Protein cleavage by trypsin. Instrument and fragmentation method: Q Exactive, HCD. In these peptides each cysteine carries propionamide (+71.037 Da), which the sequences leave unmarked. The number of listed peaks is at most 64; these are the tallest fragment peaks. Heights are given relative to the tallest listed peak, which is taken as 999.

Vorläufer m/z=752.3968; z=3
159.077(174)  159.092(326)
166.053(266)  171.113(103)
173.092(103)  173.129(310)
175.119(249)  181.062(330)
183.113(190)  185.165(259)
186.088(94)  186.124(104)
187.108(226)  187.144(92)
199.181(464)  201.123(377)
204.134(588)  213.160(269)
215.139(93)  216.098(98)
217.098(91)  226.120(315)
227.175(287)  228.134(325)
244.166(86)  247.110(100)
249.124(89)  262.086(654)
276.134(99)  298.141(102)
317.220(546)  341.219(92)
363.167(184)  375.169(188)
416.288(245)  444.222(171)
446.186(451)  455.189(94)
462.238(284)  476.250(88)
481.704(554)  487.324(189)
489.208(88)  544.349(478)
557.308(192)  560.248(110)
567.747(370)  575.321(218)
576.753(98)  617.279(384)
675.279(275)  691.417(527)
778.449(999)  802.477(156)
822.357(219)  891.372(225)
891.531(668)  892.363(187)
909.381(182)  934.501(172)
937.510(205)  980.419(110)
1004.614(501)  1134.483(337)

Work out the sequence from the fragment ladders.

Precursor (3+) at m/z 752.3968: neutral mass 2254.169 Da.

y ladder, read from the C-terminal end, beginning with water plus a proton (19.018):
y2 204.134: +185.116 = possibly G + K
y3 317.220: +113.086 = L/I
y4 416.288: +99.068 = V
y5 487.324: +71.036 = A
y6 544.349: +57.025 = G
y7 691.417: +147.068 = F
y8 778.449: +87.032 = S
y9 891.531: +113.082 = L/I
y10 1004.614: +113.083 = L/I
Gap between the last y ion and the whole peptide (MH+): 1250.56 = an unread stretch

The b series goes from the N-terminus, and its starting value is a proton (1.007):
b2 262.086: +261.079 = possibly C(+71.04) + S, or M(+15.99) + N
b3 375.169: +113.083 = L/I
b4 489.208: +114.039 = N
b5 560.248: +71.040 = A
b6 675.279: +115.031 = D
b7 822.357: +147.078 = F
b8 909.381: +87.024 = S
b9 980.419: +71.038 = A

Joining the ladders at b 980.419 and y 1004.614: 271.15 = an unread stretch

So far the sequence reads (261.079 Da)LNADFSA(271.15 Da)LLSFGAVL(185.116 Da), with masses in place of the unread parts. Leu and Ile weigh the same, so both are written L.

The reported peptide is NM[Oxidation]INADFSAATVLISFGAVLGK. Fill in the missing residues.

NM[Oxidation] weighs 261.078, for the gap of 261.079.
ATV weighs 271.153, for the gap of 271.15.
GK weighs 185.116, for the gap of 185.116.
Peptide mass: 2254.167 Da (calculated).

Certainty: 99%
Identified fragments: 204.134 -> y2, 317.220 -> y3, 416.288 -> y4, 487.324 -> y5, 244.166 -> y5++, 544.349 -> y6, 691.417 -> y7, 778.449 -> y8, 891.531 -> y9, 1004.614 -> y10, 262.086 -> b2, 375.169 -> b3, 489.208 -> b4, 560.248 -> b5, 675.279 -> b6, 822.357 -> b7, 909.381 -> b8, 980.419 -> b9, 186.124 -> y2-H2O, 187.108 -> y2-NH3, 891.372 -> b8-H2O, 892.363 -> b8-NH3, 1134.483 -> b11-H2O, 159.077 -> int(SA), 171.113 -> int(AV), 173.092 -> int(AT), 173.129 -> int(TV-CO), 183.113 -> int(TV-H2O), 185.165 -> int(VL-CO), 186.088 -> int(NA), 199.181 -> int(LI-CO), 201.123 -> int(TV), 213.160 -> int(VL), 227.175 -> int(LI), 228.134 -> int(IN), 276.134 -> int(FGA), 341.219 -> int(GAVL), 363.167 -> int(SFGA)